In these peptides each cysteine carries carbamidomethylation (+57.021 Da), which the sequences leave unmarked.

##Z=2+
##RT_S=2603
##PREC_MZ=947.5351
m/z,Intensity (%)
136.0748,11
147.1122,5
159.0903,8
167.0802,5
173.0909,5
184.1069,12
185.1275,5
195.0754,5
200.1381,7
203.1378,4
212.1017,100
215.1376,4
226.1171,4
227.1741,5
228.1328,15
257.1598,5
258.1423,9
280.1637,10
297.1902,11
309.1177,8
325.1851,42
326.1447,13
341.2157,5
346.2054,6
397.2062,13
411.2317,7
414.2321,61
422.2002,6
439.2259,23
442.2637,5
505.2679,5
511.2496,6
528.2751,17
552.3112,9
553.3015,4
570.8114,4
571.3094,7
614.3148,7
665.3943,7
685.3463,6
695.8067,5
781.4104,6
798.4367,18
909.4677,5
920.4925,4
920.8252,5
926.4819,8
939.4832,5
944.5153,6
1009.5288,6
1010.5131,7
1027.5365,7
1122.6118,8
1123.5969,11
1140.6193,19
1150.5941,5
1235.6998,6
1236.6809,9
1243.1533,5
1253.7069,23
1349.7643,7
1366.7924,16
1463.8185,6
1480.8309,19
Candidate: ALKEENIQTLLINPNIA
Confidence in the match: confident, 99%
Also possible: none close
Theoretical neutral mass: 1893.0571 Da | Mass error: -0.8 ppm | Intensity explained: 77% | From protein: Multifunctional protein CAD (CAD, P27708) | Organism: Homo sapiens | Cleavage: one end was not made by the enzyme
Peak assignments: [(212.10, "int NP"), (414.23, "y4"), (325.19, "int INP"), (439.23, "int INPN"), (1253.71, "b11"), (1140.62, "b10"), (1480.83, "b13"), (798.44, "b7"), (528.28, "y5"), (1366.79, "b12"), (228.13, "int NI"), (397.21, "y4-NH3"), (326.14, "int NPN"), (184.11, "int NP-CO"), (1123.60, "b10-NH3"), (258.14, "int KE"), (1236.68, "b11-NH3"), (1122.61, "b10-H2O"), (926.48, "b8"), (1349.76, "b12-NH3"), (200.14, "int NI-CO"), (1027.54, "b9"), (571.31, "b5"), (1010.51, "b9-NH3"), (685.35, "b6"), (511.25, "y5-NH3"), (1009.53, "b9-H2O"), (781.41, "b7-NH3"), (1235.70, "b11-H2O"), (341.22, "int LIN"), (185.13, "b2"), (442.26, "b4"), (505.27, "b9-H2O++"), (227.17, "int LL"), (909.47, "b8-NH3"), (203.14, "y2"), (215.14, "int TL"), (570.81, "b10++")]

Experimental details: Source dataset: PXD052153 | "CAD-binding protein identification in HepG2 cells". The sample was taken from Homo sapiens. The study asks how CAD (trifunctional carbamoyl-phosphate synthase, aspartate transcarbamoylase, dihydroorotase) promotes cancer cell proliferation. FLAG-tagged CAD was affinity-purified from stably expressing HepG2 cells, and co-purifying proteins were identified by tandem mass spectrometry. Experimental condition: strain: HepG2; material: cell lysate; genotype: stable expression of FLAG-tagged CAD; treatment: pull-down with bait FLAG-CAD; extract: anti-FLAG M2 affinity purification, on-bead tryptic digest. Enzyme: trypsin. How were the spectra acquired? On Q Exactive, using HCD.